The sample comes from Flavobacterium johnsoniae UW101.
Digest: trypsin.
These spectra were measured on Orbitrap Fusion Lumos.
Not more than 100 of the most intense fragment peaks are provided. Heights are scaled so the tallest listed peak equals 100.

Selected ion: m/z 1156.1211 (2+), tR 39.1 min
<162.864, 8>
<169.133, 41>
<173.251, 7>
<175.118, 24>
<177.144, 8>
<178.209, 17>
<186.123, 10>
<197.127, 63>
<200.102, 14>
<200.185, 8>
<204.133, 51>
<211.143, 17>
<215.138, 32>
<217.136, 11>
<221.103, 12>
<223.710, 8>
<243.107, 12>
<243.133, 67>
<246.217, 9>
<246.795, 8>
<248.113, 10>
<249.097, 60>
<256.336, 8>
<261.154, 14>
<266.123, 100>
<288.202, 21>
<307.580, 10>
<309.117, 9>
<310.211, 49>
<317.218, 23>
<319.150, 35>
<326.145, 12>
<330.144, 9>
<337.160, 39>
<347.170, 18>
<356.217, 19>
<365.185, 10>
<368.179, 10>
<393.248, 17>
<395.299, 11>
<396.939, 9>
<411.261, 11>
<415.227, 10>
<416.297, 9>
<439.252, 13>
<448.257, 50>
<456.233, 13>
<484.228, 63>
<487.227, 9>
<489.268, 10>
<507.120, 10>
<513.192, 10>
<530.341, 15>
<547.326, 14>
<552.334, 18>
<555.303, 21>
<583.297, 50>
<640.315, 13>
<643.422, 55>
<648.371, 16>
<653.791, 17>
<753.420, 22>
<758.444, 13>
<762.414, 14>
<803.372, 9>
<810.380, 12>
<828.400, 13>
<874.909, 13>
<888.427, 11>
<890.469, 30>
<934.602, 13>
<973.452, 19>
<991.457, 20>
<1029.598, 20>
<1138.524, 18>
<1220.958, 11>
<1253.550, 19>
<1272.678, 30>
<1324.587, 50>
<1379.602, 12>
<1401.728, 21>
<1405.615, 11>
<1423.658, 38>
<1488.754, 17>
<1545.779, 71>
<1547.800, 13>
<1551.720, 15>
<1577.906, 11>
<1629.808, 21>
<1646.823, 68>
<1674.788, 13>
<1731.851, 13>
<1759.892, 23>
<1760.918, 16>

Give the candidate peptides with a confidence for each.
IELPVITGSENESAIDINKLR, firm, 99%

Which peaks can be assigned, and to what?
175.118 = y1 | 215.138 = a2 | 243.133 = b2 | 288.202 = y2 | 310.211 = internal-LPV | 356.217 = b3 | 411.261 = internal-PVIT | 416.297 = y3 | 439.252 = internal-ELPV | 530.341 = y4 | 552.334 = b5 | 643.422 = y5 | 758.444 = y6 | 1029.598 = y9 | 1272.678 = y11 | 1401.728 = y12 | 1488.754 = y13 | 1545.779 = y14 | 1629.808 = y15-NH3 | 1646.823 = y15 | 1759.892 = y16

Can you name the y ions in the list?
y1, y2, y3, y4, y5, y6, y9, y11, y12, y13, y14, y15 and y16.